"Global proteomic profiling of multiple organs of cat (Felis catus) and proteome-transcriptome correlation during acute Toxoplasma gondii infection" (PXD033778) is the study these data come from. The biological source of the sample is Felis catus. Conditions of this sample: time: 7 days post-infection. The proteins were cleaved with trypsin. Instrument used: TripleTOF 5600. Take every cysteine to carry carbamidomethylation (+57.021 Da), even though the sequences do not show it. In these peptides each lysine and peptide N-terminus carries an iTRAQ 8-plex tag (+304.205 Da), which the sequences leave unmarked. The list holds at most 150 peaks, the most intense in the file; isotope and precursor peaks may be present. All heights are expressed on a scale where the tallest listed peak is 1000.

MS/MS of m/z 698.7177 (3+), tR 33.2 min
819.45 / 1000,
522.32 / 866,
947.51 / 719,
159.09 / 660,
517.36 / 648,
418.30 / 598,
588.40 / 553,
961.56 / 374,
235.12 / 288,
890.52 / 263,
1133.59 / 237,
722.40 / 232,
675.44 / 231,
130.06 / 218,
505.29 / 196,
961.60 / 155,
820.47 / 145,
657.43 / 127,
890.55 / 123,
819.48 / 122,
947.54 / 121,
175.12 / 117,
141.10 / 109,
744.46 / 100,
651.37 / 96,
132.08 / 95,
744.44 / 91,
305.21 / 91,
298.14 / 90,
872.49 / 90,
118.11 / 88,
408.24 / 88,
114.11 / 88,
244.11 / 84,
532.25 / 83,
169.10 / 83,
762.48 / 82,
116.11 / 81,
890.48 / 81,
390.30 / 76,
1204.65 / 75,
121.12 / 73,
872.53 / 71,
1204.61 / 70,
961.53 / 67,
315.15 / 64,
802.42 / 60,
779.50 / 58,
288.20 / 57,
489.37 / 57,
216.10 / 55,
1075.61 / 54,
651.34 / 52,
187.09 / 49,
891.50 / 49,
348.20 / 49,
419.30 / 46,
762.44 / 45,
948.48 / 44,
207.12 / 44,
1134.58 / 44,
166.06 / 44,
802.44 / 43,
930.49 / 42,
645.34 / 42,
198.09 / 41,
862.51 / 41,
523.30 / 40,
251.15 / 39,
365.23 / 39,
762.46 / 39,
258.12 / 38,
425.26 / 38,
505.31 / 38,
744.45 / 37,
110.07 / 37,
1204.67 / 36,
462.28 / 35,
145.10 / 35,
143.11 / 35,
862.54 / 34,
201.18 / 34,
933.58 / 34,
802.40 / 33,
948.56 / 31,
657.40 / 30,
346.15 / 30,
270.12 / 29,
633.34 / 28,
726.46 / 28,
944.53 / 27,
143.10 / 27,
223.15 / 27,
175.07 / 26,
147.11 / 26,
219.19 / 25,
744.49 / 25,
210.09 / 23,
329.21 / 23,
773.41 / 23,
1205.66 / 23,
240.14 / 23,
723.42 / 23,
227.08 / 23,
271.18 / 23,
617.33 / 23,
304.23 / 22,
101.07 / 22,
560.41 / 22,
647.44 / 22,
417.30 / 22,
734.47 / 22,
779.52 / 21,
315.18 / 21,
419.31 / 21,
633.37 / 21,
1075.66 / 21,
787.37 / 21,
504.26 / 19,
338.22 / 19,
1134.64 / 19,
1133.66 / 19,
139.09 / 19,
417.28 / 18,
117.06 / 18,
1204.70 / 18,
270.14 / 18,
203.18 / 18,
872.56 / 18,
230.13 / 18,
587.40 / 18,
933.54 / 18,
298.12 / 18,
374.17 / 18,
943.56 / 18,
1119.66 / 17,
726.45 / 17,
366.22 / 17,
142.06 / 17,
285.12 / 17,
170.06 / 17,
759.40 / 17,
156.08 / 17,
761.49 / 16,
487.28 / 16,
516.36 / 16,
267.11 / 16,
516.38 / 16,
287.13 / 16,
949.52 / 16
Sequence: LVASSQAWGAPAEPHIR (confidence 99%)
Molecular formula: C87[13C]7H148N27[15N]O26; Matched intensity: 71%; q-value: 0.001; Organism: Felis catus; Stretches of unproven order: none
Interpreted peaks: {"101.07": "imm. Q", "110.07": "imm. H", "114.11": "reporter", "116.11": "reporter", "118.11": "reporter", "121.12": "reporter", "159.09": "imm. W", "169.10": "int(AP)", "175.07": "int(SS)", "175.12": "y1", "198.09": "int(SQ-H2O)", "207.12": "int(PH-CO)", "216.10": "int(SQ)", "223.15": "int(HI-CO)", "230.13": "int(AW-CO)", "235.12": "int(PH)", "240.14": "int(APA)", "244.11": "int(WG)", "251.15": "int(HI)", "258.12": "int(AW)", "271.18": "y2-NH3", "287.13": "int(SQA)", "288.20": "y2", "298.14": "int(PAE)", "348.20": "int(PHI)", "374.17": "int(ASSQ)", "390.30": "a1", "408.24": "y3-NH3", "418.30": "b1", "419.30": "b1 iso1", "425.26": "y3", "489.37": "a2", "505.29": "y4-NH3", "517.36": "b2", "522.32": "y4", "532.25": "int(PAEPH)", "560.41": "a3", "588.40": "b3", "633.34": "y5-H2O", "647.44": "a4", "651.37": "y5", "657.43": "b4-H2O", "675.44": "b4", "722.40": "y6", "734.47": "a5", "744.45": "b5-H2O", "762.46": "b5", "802.42": "y7-NH3", "819.45": "y7", "872.53": "b6-H2O", "890.48": "y8", "890.52": "b6", "930.49": "y9-NH3", "943.56": "b7-H2O", "944.53": "b7-NH3", "947.51": "y9", "961.56": "b7", "1133.59": "y10", "1204.61": "y11", "1204.67": "b9", "1205.66": "b9 iso1"}